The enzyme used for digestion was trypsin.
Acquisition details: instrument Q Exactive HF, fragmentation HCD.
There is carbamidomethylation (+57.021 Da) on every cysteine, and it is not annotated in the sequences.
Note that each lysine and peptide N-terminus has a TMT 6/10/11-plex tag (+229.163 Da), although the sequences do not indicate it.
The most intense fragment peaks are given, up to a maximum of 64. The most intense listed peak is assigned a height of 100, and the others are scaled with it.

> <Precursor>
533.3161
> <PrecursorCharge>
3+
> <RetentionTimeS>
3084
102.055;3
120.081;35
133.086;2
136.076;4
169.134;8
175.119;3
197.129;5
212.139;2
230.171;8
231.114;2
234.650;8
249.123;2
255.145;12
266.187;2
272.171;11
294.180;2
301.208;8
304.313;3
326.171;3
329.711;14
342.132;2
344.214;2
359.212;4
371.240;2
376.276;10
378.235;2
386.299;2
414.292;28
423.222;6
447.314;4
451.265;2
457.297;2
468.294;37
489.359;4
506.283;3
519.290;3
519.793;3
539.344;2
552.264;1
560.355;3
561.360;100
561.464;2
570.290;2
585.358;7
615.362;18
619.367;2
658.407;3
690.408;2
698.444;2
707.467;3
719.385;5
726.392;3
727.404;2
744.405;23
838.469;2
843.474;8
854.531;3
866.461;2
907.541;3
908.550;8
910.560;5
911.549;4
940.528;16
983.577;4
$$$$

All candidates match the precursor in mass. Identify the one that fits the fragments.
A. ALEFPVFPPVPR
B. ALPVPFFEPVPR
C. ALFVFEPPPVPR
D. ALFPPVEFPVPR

It's D: ALFPPVEFPVPR. Number of matched b and y ions: 9 for A, 10 for B, 9 for C and 16 for D.

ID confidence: secure, 99%
Interpreted peaks: 102.055 (imm(E)), 120.081 (imm(F)), 169.134 (int. PV-CO), 175.119 (y1), 197.129 (int. PV), 230.171 (tag ion), 234.650 (y4++), 255.145 (y2-NH3), 272.171 (y2), 294.180 (int. PPV), 301.208 (b1), 326.171 (int. PVE), 371.240 (y3), 386.299 (a2), 414.292 (b2), 423.222 (int. PPVE), 451.265 (y4-NH3), 468.294 (y4), 519.290 (y9++), 519.793 (y9++ isotope), 561.360 (b3), 570.290 (int. PPVEF), 615.362 (y5), 658.407 (b4), 726.392 (y6-H2O), 744.405 (y6), 843.474 (y7), 854.531 (b6), 940.528 (y8), 983.577 (b7)